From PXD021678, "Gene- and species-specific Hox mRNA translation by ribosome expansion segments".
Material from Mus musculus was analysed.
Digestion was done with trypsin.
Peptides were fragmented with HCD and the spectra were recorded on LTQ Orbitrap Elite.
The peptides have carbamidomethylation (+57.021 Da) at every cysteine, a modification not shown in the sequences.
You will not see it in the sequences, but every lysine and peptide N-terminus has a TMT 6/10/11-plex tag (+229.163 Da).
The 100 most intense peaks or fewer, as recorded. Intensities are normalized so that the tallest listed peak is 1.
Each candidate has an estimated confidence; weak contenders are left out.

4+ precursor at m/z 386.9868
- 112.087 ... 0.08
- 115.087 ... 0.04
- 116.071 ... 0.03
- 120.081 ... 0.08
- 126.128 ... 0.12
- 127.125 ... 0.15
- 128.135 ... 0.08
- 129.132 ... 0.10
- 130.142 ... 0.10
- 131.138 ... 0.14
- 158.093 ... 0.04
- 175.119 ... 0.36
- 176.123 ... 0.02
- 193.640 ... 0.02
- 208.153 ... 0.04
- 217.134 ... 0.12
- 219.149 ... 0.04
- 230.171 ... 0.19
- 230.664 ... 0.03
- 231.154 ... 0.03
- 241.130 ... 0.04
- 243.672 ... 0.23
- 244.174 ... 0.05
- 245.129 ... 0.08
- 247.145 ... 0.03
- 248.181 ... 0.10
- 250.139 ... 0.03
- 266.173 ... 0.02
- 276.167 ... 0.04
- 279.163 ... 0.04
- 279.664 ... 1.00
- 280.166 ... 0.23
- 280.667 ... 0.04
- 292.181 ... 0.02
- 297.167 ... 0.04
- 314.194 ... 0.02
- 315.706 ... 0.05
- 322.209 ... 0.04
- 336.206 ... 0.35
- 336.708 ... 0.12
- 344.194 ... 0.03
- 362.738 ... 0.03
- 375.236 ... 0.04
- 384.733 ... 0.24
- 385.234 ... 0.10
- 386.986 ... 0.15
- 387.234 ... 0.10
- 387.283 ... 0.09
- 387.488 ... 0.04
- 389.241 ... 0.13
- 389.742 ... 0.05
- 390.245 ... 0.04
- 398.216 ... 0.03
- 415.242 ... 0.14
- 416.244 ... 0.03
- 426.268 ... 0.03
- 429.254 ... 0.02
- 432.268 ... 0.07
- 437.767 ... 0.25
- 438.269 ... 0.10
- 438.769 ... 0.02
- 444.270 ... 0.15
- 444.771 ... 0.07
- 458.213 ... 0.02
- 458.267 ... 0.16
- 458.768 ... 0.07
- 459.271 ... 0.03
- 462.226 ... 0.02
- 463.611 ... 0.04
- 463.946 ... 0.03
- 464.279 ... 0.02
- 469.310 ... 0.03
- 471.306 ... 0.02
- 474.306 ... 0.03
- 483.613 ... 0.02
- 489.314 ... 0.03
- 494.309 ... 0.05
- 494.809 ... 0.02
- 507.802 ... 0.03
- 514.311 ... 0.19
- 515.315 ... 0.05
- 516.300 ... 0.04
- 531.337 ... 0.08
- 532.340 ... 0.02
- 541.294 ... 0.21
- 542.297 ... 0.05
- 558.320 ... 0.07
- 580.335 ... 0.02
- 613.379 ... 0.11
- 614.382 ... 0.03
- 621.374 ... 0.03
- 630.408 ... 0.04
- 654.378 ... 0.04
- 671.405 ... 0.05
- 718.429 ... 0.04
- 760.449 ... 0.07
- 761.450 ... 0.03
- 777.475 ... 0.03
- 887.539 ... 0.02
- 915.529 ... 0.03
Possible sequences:
#1 RGDLPFVVTRR, confident
Formula: C66[13C]4H118N21[15N]O17; Theoretical neutral mass: 1543.9150 Da; Error: +2.0 ppm; Intensity explained: 81%; Cleavages seen: 8 of 10; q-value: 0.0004; From protein: Myosin-9 (Myh9, Q8VDD5); Species: Mus musculus; Neutral mass: 1543.918 Da; Order not fixed by the main ion series: G2-D3, T9-R10
Explained peaks:
y1 175.119
y3 432.268
y4 531.337
y4^2 266.173
y5 630.408
y5^2 315.706
y6 777.475
y6^2 389.241
y7^2 437.767
y7^3 292.181
y8^2 494.309
y10^2 580.335
b1^2 193.640
b3 558.320
b3^2 279.664
b4 671.405
b4^2 336.206
b5^2 384.733
b6 915.529
b6^2 458.267
b7^2 507.802
y1-NH3 158.093
y2-NH3 314.194
y3-NH3 415.242
y4-NH3 514.311
y5-NH3 613.379
y6-NH3 760.449
y7-NH3^2 429.254
b2-NH3 426.268
b3-NH3 541.294
b4-NH3 654.378
parent^4 386.986
internal PF-CO 217.134
internal FV-CO 219.149
internal PF 245.129
internal FV 247.145
immonium R-NH3 112.087
immonium F 120.081
cleaved tag 230.171
tag reporter 126.128
tag reporter 127.125
tag reporter 128.135
tag reporter 129.132
tag reporter 130.142
tag reporter 131.138
y1 iso1 176.123
b3^2 iso1 280.166
b3^2 iso2 280.667
b4^2 iso1 336.708
b5^2 iso1 385.234
parent^4 iso1 387.234
parent^4 iso2 387.488
y6^2 iso1 389.742
y6^2 iso2 390.245
y3-NH3 iso1 416.244
y7^2 iso1 438.269
y7^2 iso2 438.769
b6^2 iso1 458.768
b6^2 iso2 459.271
y8^2 iso1 494.809
y4-NH3 iso1 515.315
y4 iso1 532.340
b3-NH3 iso1 542.297
y5-NH3 iso1 614.382
y6-NH3 iso1 761.450